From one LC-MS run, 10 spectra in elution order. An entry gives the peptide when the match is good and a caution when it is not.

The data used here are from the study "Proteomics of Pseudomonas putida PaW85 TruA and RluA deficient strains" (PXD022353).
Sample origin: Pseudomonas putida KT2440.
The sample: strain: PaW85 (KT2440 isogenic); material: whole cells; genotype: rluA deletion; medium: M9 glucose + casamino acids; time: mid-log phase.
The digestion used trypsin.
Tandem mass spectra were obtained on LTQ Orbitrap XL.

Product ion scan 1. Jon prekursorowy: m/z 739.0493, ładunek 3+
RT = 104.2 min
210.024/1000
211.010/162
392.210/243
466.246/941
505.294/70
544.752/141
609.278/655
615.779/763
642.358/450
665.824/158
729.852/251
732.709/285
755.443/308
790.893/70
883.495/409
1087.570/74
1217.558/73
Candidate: C(cam)KRQDLTGEEIQLHLSTGK with an M+2 precursor - 0.80; else C(cam)KRQDLASEEIQLHLSTGK with an M+2 precursor - 0.10
What each peak is under the best match:
392.21,y4
505.29,y5
544.75,b9++
609.28,b10++
642.36,y6
665.82,b11++
729.85,b12++
732.71,precursor-NH3+++
755.44,y7
883.50,y8
1217.56,b10

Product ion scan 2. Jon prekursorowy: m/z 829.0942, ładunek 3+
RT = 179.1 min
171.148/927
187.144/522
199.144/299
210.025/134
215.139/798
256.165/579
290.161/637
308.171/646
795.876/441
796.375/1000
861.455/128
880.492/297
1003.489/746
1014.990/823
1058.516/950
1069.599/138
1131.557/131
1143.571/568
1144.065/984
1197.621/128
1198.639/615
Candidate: VVGISPDTLQDEVKPEIYYYR with an M+1 precursor - 0.90
Cleavages seen: 4 of 20
What each peak is:
171.15,a2
187.14,internal TL-CO
199.14,b2
215.14,internal TL
256.17,b3
1003.49,y7
1058.52,y17++
1143.57,y19++
1144.07,y19++ 13C

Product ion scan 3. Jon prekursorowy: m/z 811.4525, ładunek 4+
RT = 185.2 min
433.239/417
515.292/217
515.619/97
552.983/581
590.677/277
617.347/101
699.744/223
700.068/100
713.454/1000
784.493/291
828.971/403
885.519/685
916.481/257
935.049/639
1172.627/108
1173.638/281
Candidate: RVIGKLDVEAPHEVLLVLDAGTGQNAISQAK with an M+1 precursor - 0.60; else something else - 0.40
What each peak is:
433.24,y4
515.29,b14+++
552.98,b15+++
590.68,b16+++
699.74,b19+++
828.97,b15++
885.52,b16++
916.48,y9
935.05,b17++

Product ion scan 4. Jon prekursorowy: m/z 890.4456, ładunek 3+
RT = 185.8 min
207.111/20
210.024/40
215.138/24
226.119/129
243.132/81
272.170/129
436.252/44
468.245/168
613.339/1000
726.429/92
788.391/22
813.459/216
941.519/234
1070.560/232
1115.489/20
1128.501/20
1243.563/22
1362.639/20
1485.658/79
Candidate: IEPGAPIEGNSYEQLEQSLPNNLR with an M+1 precursor - 0.90
Cleavages seen: 8 of 23
What each peak is:
215.14,a2
226.12,internal PGA
243.13,b2
436.25,internal PGAPI
468.25,b5
613.34,y5
726.43,y6
813.46,y7
941.52,y8
1070.56,y9
1485.66,b14

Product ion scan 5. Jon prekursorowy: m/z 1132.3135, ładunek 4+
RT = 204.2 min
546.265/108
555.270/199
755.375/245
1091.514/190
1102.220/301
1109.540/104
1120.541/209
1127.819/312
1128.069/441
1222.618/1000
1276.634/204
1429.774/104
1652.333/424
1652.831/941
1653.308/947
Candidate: RLDANYFQTLPYLQN(deam)FNEGKGTHLETVVGVHVEPFGGYSK - 0.20; else RLDANYFQTLPYLQNFN(deam)EGKGTHLETVVGVHVEPFGGYSK - 0.20; else RLDANYFQTLPYLQNFNEGKGTHLETVVGVHVEPFGGYSK with an M+1 precursor - 0.10; else something else - 0.50
What each peak is under the best match:
546.27,b9-H2O++
555.27,b9++
755.38,y7
1091.51,b9-H2O
1102.22,y30+++
1109.54,b9
1120.54,y10
1127.82,precursor-H2O++++
1128.07,precursor-NH3++++
1222.62,b10
1276.63,y12
1652.83,y30++

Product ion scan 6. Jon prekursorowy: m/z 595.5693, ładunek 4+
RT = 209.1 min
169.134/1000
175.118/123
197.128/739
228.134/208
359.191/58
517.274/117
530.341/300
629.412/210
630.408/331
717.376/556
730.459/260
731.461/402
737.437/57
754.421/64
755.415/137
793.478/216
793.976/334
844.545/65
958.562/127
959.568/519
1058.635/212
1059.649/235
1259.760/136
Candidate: unassigned

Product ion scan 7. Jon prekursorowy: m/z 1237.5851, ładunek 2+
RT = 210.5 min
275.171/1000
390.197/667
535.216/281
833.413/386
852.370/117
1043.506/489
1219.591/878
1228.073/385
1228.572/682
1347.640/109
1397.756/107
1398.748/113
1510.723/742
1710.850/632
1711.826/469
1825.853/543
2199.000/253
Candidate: ANSDFIDSLYQSALDRTADDAGK with an M+1 precursor - 0.90
Cleavages seen: 10 of 22
What each peak is:
275.17,y3
390.20,y4
535.22,b5
833.41,y8
1043.51,y19++
1219.59,y12
1228.07,precursor-H2O++
1228.57,precursor-NH3++
1347.64,y13
1510.72,y14
1710.85,y16
1825.85,y17
2199.00,b20

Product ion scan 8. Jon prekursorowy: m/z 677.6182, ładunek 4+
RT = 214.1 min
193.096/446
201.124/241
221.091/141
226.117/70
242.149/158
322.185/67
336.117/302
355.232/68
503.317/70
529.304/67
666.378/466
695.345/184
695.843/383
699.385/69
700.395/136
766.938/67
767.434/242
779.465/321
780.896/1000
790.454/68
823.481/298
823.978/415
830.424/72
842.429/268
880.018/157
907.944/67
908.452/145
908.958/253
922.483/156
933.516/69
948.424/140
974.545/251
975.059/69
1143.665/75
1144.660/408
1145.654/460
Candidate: DKFGNPTGMLIARPNAMILYATLAK with an M+1 precursor - 0.90
Cleavages seen: 9 of 24
What each peak is:
201.12,y2-NH3
226.12,b2-H2O
503.32,y5
666.38,y6
766.94,y14++
767.43,y14++ 13C
779.47,y7
823.48,y15++
823.98,y15++ 13C
830.42,b23+++
842.43,b16++
880.02,y16++
907.94,b17++
908.45,b17++ 13C
908.96,b17++ 13C2
948.42,b9

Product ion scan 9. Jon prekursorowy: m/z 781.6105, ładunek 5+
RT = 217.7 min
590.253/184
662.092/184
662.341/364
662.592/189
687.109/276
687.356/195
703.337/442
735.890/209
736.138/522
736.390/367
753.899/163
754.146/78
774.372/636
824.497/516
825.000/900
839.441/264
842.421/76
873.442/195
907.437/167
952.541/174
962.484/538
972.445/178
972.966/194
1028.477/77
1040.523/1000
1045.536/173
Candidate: ILGKPENREDALAMLADLSGREHQVLTAVALDDGQR with an M+2 precursor - 0.55; else something else - 0.45
What each peak is:
590.25,y5
703.34,y6
774.37,y7
873.44,y8
1045.54,y10

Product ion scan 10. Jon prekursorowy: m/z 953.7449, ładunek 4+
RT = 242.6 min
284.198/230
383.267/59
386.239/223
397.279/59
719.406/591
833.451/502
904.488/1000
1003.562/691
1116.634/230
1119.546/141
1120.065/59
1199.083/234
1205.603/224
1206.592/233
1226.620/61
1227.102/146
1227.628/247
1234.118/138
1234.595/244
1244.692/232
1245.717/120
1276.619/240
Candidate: LGILVGSDSWYPENHQQLTEQAVQLVANPAFLSGK with an M+2 precursor - 0.75; else LGILVGSDSWYPEN(deam)HQQLTEQAVQLVANPAFLSGK with an M+1 precursor - 0.05; else something else - 0.20
What each peak is under the best match:
284.20,b3
383.27,internal GILV
386.24,y4-H2O
397.28,b4
719.41,y7
833.45,y8
904.49,y9
1003.56,y10
1116.63,y11
1234.12,b22++
1244.69,y12